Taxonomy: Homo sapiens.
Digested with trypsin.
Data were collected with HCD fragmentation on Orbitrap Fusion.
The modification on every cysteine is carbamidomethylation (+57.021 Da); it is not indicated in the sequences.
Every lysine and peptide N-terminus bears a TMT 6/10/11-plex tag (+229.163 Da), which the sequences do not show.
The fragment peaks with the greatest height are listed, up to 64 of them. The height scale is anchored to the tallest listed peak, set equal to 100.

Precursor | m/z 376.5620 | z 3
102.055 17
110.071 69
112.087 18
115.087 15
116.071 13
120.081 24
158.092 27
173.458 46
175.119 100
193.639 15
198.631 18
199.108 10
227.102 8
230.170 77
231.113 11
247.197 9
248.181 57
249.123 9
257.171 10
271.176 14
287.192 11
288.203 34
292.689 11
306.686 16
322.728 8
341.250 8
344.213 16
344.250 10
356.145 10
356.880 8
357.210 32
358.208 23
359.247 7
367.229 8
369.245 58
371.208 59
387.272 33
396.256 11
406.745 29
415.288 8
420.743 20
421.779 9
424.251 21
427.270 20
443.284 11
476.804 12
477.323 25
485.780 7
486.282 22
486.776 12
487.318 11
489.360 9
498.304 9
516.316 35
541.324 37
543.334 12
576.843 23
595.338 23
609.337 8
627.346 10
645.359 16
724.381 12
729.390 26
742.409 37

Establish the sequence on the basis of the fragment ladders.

Precursor m/z = 376.5620, charge = 3+, neutral mass = 1126.664 Da.

Series: y; read from: C-terminus; start: water plus a proton (19.018):
y1 175.119: +156.101 = R
y2 288.203: +113.084 = L/I
y3 387.272: +99.069 = V
y4 516.316: +129.044 = E
y5 645.359: +129.043 = E
y6 742.409: +97.050 = P
From the last y ion to the intact peptide (MH+): 385.26 = R with the terminal +229.16

Assigned peptide RPEEVLR, theoretical mass 1126.666 Da. Note that the steps do not separate L from I.

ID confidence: firm
Annotated peaks: 102.055 imm E, 112.087 imm R-NH3, 158.092 y1-NH3, 175.119 y1, 193.639 b1 2+, 230.170 cleaved tag, 271.176 y2-NH3, 288.203 y2, 306.686 b3 2+, 356.145 internal PEE, 371.208 b4 2+, 387.272 y3, 420.743 b5 2+, 498.304 y4-H2O, 516.316 y4, 595.338 b3-NH3, 627.346 y5-H2O, 645.359 y5, 724.381 b4-NH3, 742.409 y6